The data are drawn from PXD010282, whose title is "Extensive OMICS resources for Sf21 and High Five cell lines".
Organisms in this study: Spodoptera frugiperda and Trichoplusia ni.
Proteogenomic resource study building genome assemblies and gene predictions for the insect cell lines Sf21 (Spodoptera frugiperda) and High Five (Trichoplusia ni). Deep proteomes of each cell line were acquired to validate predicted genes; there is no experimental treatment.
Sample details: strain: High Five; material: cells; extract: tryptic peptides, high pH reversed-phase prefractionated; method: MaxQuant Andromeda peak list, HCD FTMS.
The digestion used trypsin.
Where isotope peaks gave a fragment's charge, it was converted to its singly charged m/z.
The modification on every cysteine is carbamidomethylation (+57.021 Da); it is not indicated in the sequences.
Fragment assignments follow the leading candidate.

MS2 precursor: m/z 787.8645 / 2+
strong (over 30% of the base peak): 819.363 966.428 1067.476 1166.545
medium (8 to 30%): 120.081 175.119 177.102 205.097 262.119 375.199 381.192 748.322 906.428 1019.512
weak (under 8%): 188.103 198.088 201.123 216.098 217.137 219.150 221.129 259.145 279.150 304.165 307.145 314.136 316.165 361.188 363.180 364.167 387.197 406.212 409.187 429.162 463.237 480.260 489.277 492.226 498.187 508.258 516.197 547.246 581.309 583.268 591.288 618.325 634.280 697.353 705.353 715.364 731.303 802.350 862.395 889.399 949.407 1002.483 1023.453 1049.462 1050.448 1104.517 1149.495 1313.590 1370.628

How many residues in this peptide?
15 amino acid residues.

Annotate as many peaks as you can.
y1	175.119
y2	304.165
y3	375.199
y5	547.246
y6	634.280
y7	748.322
y8	819.363
y9	966.428
y10	1067.476
y11	1166.545
y13	1370.628
b2	205.097
b3	262.119
b4	409.187
b5	508.258
y7-NH3	731.303
y9-NH3	949.407
y10-H2O	1049.462
y10-NH3	1050.448
b6-H2O	591.288
a2	177.102
a4	381.192
a5	480.260
VT internal	201.123
immonium F	120.081

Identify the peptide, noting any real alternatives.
{"GFGFVTFANSGDAER": 0.99}

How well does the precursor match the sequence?
From the calculated m/z, 787.8653, an error of -1.1 ppm follows.

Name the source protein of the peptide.
RNA binding protein fox-1 homolog 3 isoform X1 (LOC118266813, A0A9R0F3G8, Spodoptera frugiperda), residues 221 to 235 (other genes whose proteins hold it: 1).

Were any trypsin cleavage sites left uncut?
Zero.